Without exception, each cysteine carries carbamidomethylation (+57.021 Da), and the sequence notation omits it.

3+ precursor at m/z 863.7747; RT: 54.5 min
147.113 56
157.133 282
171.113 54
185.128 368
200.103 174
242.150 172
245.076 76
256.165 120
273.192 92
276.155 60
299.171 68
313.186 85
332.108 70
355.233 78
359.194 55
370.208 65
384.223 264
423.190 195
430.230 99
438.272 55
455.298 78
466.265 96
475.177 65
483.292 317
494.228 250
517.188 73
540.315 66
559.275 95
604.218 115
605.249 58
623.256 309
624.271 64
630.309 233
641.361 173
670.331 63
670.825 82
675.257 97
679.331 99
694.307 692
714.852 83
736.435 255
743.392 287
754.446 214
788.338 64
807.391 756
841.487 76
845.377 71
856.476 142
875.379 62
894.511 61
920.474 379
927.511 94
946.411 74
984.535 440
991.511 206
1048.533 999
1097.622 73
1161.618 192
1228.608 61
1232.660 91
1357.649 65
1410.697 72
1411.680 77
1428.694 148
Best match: AIAQVGTISANSDEAIGAIIAEAM[Oxidation]EK, 99%
Modifications: oxidation on M24 | Formula: C109H185N29O41S | Error: +0.7 ppm | Intensity explained: 84% | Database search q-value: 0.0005 | From protein: Chaperonin GroEL (groEL, Q5ZXP3) | Residues: 142-167 | Organism: Legionella pneumophila
Fragment annotation:
  147.113 y1
  157.133 a2
  171.113 internal IG
  185.128 b2
  200.103 internal AQ
  242.150 internal AIG
  245.076 internal DE
  256.165 b3
  276.155 y2
  299.171 internal AQV
  313.186 internal IAQ
  332.108 internal SDE
  355.233 internal IGAI
  359.194 y3-CH4SO
  384.223 b4
  423.190 y3
  430.230 y4-CH4SO
  455.298 a5
  466.265 b5-NH3
  483.292 b5
  494.228 y4
  540.315 b6
  559.275 y5-CH4SO
  630.309 y6-CH4SO
  641.361 b7
  694.307 y6
  736.435 b8-H2O
  743.392 y7-CH4SO
  754.446 b8
  807.391 y7
  856.476 y8-CH4SO
  894.511 b10-H2O
  920.474 y8
  927.511 y9-CH4SO
  984.535 y10-CH4SO
  991.511 y9
  1048.533 y10
  1097.622 y11-CH4SO
  1161.618 y11
  1228.608 b13
  1232.660 y12
  1357.649 b14
  1410.697 b15-H2O
  1411.680 b15-NH3
  1428.694 b15

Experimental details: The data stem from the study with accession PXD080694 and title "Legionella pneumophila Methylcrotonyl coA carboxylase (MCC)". Species in the dataset: Legionella pneumophila subsp. pneumophila and Legionella pneumophila subsp. pneumophila str. Philadelphia 1. Endogenous methylcrotonyl-CoA carboxylase from Legionella pneumophila was purified by affinity chromatography and resolved by SDS-PAGE. Excised gel bands were analysed by mass spectrometry to confirm the protein components identified in the cryo-EM structure. Sample details: strain: Philadelphia 1 (ATCC 33152); extract: StrepXT affinity purification, SDS-PAGE gel band. Cleaved with trypsin. Which instrument? Orbitrap Exploris 240.